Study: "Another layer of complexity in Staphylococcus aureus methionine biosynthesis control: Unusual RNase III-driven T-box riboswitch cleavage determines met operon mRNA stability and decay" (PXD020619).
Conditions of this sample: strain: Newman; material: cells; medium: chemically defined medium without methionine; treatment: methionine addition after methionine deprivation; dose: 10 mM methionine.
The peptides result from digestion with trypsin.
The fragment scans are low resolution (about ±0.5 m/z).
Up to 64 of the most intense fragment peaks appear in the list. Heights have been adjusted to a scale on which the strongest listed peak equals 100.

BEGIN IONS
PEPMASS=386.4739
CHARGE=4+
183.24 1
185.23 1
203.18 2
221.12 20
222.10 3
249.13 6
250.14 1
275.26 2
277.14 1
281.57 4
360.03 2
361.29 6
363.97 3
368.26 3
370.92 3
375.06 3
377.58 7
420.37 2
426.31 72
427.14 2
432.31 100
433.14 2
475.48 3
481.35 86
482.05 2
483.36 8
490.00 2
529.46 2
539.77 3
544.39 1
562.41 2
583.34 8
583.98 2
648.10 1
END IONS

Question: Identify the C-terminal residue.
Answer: R = arginine.

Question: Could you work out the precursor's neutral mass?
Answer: Applying (m/z − 1.00728) × 4 yields 1541.866 Da.

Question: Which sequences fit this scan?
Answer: TFESIGK[Label:13C(6)15N(2)]PLPNR[Label:13C(6)15N(4)]R[Label:13C(6)15N(4)]
P(correct): 0.99

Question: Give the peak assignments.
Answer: 432.31 y11^3 | 481.35 y12^3 | 221.12 a2 | 483.36 y8^2 | 583.34 y10^2 | 249.13 b2

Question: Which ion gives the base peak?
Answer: The peak at m/z 432.31 is assigned to y11^3, which represents the last 11 residues (ESIGKPLPNRR), charge 3+.

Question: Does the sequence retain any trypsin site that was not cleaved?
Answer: Missed sites: 0.